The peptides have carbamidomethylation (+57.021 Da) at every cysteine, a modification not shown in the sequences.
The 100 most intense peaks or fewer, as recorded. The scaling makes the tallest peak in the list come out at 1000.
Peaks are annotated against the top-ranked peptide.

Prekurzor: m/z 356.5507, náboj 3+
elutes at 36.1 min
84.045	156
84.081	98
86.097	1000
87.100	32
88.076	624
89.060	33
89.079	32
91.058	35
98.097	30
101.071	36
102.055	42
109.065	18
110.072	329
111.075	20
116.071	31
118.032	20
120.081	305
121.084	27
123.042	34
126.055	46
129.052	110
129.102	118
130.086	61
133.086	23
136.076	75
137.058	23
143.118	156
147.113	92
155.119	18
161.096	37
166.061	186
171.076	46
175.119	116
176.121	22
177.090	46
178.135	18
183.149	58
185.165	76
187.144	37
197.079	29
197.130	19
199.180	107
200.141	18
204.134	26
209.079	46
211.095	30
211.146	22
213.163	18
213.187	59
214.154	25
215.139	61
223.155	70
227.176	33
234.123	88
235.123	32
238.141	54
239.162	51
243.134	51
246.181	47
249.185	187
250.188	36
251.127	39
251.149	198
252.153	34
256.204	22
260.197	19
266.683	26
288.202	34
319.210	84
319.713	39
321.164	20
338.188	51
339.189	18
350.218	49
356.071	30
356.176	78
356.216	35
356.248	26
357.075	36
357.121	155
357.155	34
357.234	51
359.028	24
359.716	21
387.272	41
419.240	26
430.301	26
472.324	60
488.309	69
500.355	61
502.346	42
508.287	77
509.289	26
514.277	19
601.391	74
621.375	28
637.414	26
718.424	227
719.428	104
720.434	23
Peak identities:
y1 +R: 175.119
y2 +Y: 338.188
y4 +GL: 508.287
y5 +L: 621.375
y6 +P: 718.424
y6^2: 359.716
b2 +VI: 213.163
b3 +H: 350.218
a2: 185.165
L/I immonium: 86.097
H immonium: 110.072
Y immonium: 136.076
L/I immonium isotope: 87.100
H immonium isotope: 111.075
y1 isotope: 176.121
y2 isotope: 339.189
y4 isotope: 509.289
y6 isotope: 719.428
y6 2nd isotope: 720.434
Possible identities:
* VIHPLGLYR, probability 65%

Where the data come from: Sample conditions: material: lung. Enzymatic digestion was performed using trypsin. Fragmented using HCD.